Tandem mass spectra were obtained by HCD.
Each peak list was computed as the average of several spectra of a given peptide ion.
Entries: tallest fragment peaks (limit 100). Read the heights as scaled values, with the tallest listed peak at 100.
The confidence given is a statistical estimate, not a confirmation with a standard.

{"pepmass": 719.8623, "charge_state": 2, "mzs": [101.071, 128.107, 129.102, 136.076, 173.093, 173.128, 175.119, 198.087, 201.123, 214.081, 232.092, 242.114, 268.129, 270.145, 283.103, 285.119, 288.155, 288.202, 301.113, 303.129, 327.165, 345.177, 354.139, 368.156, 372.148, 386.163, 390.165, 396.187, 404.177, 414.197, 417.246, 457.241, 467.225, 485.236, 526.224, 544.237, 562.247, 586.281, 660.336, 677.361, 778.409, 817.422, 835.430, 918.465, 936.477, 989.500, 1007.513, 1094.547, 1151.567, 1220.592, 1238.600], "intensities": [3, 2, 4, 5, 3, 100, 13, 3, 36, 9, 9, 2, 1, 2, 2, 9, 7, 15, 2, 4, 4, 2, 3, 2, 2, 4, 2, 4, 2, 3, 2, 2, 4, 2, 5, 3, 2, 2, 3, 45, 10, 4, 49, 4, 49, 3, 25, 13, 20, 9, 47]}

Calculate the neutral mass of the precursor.
Neutral mass = 2 × (m/z − 1.00728) = 1437.710 Da.

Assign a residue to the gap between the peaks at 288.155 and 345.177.
The distance between the peaks is 57.022, which fits the residue mass of glycine (G), 57.021.

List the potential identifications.
SISGSATGTPYELR [secure]

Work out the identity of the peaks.
136.076 -> Imm-Y; 173.093 -> AT internal; 173.128 -> a2; 175.119 -> y1; 201.123 -> b2; 214.081 -> SGS-H2O internal; 232.092 -> SGS internal; 270.145 -> b3-H2O; 288.155 -> b3; 288.202 -> y2; 303.129 -> SGSA internal; 327.165 -> b4-H2O; 345.177 -> b4; 390.165 -> PYE internal; 414.197 -> b5-H2O; 417.246 -> y3; 485.236 -> b6-H2O; 586.281 -> b7-H2O; 660.336 -> y5-NH3; 677.361 -> y5; 778.409 -> y6; 817.422 -> y7-H2O; 835.430 -> y7; 918.465 -> y8-H2O; 936.477 -> y8; 989.500 -> y9-H2O; 1007.513 -> y9; 1094.547 -> y10; 1220.592 -> y12-H2O; 1238.600 -> y12

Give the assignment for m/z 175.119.
The annotation at m/z 175.119 is y1, which stands for the last residue (R), charge 1+.